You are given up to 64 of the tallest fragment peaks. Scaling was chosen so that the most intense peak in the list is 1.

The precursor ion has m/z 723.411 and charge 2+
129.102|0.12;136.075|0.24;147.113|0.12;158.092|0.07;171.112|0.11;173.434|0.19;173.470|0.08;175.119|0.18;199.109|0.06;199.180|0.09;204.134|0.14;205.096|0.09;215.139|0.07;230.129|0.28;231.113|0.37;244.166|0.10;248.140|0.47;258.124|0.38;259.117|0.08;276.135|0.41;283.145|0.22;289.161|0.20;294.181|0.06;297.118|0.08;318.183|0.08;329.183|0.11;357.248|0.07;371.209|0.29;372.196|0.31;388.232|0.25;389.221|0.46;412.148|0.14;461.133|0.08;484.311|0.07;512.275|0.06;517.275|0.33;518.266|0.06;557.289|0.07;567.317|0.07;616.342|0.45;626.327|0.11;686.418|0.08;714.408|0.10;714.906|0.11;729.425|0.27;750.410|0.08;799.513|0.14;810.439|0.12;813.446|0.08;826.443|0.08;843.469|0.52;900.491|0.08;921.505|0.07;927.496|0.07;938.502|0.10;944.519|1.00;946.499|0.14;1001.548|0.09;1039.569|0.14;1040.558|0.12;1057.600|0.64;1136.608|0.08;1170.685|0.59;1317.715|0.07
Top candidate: QFLLTNLVEVGGR (99%)
Molecular formula: C65H108N18O19
Theoretical neutral mass: 1444.8038 Da
Share of listed intensity explained: 62%
Bonds covered: 10 of 12
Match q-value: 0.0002
Source protein: sn-1-specific diacylglycerol lipase ABHD11 (Abhd11, Q8K4F5)
Taxon: Mus musculus
Measured neutral mass: 1444.807 Da
Order not shown by the fragments: Q1-F2
Matched peaks: 175.12 -> y1, 289.16 -> y3, 388.23 -> y4, 517.28 -> y5, 616.34 -> y6, 729.43 -> y7, 843.47 -> y8, 944.52 -> y9, 1057.60 -> y10, 1170.69 -> y11, 276.14 -> b2, 389.22 -> b3, 158.09 -> y1-NH3, 826.44 -> y8-NH3, 927.50 -> y9-NH3, 258.12 -> b2-H2O, 371.21 -> b3-H2O, 372.20 -> b3-NH3, 813.45 -> b7-NH3, 248.14 -> a2, 714.41 -> p-H2O^2, 215.14 -> internal LT, 329.18 -> internal LTN, 714.91 -> p-H2O^2 iso1

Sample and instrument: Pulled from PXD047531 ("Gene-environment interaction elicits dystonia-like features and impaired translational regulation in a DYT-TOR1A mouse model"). This sample is of Mus musculus origin. The study tests whether a peripheral nerve crush injury triggers dystonia-like movement in mice carrying the DYT-TOR1A knock-in mutation, compared with wild-type mice. Cortex, striatum and cerebellum from injured and naive animals were profiled by proteomics as part of a multi-omic analysis. Recorded for this sample: material: cerebral cortex; treatment: naive (no nerve injury); fraction: 5. Proteins were proteolysed with trypsin. Recorded with HCD fragmentation (instrument: Orbitrap Fusion).